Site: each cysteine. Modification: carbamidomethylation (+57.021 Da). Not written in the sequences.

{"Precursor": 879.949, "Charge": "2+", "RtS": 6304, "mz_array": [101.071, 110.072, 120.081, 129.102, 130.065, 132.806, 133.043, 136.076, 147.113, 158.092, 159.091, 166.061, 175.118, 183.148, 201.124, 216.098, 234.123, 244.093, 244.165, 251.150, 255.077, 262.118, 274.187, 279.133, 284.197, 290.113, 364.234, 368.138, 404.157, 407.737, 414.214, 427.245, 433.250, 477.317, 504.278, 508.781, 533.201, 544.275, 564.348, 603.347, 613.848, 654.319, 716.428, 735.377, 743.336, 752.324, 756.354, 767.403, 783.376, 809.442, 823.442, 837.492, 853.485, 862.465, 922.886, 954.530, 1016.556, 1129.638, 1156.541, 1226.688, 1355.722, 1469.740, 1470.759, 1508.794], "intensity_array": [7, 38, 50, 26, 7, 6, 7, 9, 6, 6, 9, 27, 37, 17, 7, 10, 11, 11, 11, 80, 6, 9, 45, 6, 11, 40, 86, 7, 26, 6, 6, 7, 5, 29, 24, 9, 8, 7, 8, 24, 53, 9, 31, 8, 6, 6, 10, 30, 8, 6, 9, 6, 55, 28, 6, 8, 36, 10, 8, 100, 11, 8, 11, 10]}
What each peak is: 175.118 [y1 +R]; 274.187 [y2 +V]; 504.278 [y4 +TE]; 603.347 [y5 +V]; 716.428 [y6 +L]; 853.485 [y7 +H]; 427.245 [y7++]; 1016.556 [y8 +Y]; 508.781 [y8++]; 1129.638 [y9 +L]; 1226.688 [y10 +P]; 613.848 [y10++]; 1355.722 [y11 +E]; 290.113 [b2 +SW[+15.9949]]; 404.157 [b3 +N]; 533.201 [b4 +E]; 743.336 [b6 +PL]; 1156.541 [b9 +YHL]; 158.092 [y1-NH3]; 262.118 [a2]; 201.124 [int VT]; 216.098 [int NE-CO]; 244.093 [int NE]; 251.150 [int HL]; 414.214 [int LYH]; 110.072 [imm. H]; 136.076 [imm. Y]; 159.091 [imm. W]
Match: SW[+15.9949]NEPLYHLVTEVR - 0.75
Measured neutral mass: 1757.883 Da

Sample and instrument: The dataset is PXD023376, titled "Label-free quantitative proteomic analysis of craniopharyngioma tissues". Source organism: Homo sapiens. Frozen tumor tissue digested with trypsin; label-free nanoLC-MS/MS on Ultimate 3000 RSLC with EASY-Spray C18 50 cm column coupled to Q Exactive Plus, data-dependent top-15 HCD acquisition. Proteins were cut into peptides with trypsin. Data were collected with HCD fragmentation on Q Exactive Plus.